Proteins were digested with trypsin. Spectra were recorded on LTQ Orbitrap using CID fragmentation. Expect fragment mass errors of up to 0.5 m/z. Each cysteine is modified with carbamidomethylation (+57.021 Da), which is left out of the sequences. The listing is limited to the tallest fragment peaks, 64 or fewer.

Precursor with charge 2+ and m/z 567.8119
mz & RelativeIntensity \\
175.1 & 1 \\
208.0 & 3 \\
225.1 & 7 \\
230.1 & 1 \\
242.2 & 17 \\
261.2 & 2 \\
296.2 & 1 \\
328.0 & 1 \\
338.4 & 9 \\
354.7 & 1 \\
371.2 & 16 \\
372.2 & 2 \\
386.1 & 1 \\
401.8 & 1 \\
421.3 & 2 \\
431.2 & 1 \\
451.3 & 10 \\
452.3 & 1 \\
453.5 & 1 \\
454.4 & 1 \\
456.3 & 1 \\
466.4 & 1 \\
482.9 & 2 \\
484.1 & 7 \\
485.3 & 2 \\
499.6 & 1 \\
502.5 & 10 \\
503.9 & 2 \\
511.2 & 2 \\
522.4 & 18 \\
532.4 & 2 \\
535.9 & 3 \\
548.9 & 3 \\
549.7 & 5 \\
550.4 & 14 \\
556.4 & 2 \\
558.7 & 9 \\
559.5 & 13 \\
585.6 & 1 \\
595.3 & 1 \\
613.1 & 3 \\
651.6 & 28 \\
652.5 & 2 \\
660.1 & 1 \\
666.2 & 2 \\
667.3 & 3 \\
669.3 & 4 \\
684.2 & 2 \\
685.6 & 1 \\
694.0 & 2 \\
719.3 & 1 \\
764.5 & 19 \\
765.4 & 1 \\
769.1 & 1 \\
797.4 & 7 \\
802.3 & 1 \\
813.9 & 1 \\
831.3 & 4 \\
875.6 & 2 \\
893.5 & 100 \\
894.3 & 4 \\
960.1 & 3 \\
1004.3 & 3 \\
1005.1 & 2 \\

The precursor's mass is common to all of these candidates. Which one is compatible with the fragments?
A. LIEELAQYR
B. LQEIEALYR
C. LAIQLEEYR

B, sequence LQEIEALYR.

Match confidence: almost certain
Matched peaks:
- 338.4: y2
- 451.3: y3
- 522.4: y4
- 651.6: y5
- 764.5: y6
- 893.5: y7
- 511.2: y8^2+
- 242.2: b2
- 371.2: b3
- 484.1: b4
- 684.2: b6
- 797.4: b7
- 502.5: y8-H2O^2+
- 225.1: b2-NH3
- 667.3: b6-NH3
- 558.7: parent-H2O^2+
- 372.2: b3 iso1
- 452.3: y3 iso1
- 485.3: b4 iso1
- 652.5: y5 iso1
- 765.4: y6 iso1